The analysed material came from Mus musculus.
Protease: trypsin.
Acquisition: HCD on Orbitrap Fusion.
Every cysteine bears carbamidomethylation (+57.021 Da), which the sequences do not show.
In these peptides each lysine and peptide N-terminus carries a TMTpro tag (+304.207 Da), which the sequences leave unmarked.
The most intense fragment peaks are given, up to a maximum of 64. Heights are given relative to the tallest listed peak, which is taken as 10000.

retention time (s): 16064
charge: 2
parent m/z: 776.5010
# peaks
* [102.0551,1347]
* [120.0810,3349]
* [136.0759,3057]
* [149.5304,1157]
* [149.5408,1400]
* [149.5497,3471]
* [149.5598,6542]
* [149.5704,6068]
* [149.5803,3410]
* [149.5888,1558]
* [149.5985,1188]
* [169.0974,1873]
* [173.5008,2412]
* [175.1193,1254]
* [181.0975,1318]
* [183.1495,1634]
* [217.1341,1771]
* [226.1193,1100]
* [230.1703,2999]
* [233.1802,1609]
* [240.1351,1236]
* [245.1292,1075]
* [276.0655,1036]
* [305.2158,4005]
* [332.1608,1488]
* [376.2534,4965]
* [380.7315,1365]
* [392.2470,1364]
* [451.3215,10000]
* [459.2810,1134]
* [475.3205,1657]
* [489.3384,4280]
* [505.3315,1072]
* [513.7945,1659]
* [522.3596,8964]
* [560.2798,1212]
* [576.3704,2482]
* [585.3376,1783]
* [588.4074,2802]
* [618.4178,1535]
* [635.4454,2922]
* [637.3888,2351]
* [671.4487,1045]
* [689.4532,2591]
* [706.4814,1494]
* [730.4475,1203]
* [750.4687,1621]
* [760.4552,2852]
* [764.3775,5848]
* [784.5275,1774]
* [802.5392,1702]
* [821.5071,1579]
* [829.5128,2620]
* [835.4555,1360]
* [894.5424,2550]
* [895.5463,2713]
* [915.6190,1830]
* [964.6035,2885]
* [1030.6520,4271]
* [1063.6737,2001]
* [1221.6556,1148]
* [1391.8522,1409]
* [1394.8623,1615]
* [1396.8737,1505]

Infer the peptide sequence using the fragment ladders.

Precursor m/z = 776.5010, charge = 2+, neutral mass = 1550.987 Da.

For the y series, read from the C-terminus and start from water plus a proton (19.018):
y1 451.3215: +432.3037 = K(+304.21)
y2 522.3596: +71.0381 = A
y3 637.3888: +115.0292 = D
y4 750.4687: +113.0799 = L/I
y6 964.6035: +214.1348 = perhaps L/I + T (order unknown)
y7 1063.6737: +99.0702 = V
Gap from the last y ion to MH+: 488.32 = perhaps A + L/I, after taking off the terminal +304.21 (order unknown)

Starting from a proton (1.007), the b series reads from the N-terminus:
b1 376.2534: +375.2461 = A with the terminal +304.21
b2 489.3384: +113.0850 = L/I
b3 588.4074: +99.0690 = V
b4 689.4532: +101.0458 = T
b5 802.5392: +113.0860 = L/I
b6 915.6190: +113.0798 = L/I
b7 1030.6520: +115.0330 = D
How far from the last b ion to MH+ minus water? 503.33 = perhaps A + K(+304.21) (order unknown)

The sequence assigned to this spectrum is ALVTLLDAK, and its computed mass is 1550.989 Da. The masses do not tell L from I, so that choice is not read from the ladders.

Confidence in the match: near certain
Identified fragments:
- 305.2158: whole tag
- 376.2534: b1
- 451.3215: y1
- 489.3384: b2
- 505.3315: y2-NH3
- 522.3596: y2
- 588.4074: b3
- 637.3888: y3
- 671.4487: b4-H2O
- 689.4532: b4
- 750.4687: y4
- 784.5275: b5-H2O
- 802.5392: b5
- 915.6190: b6
- 964.6035: y6
- 1030.6520: b7
- 1063.6737: y7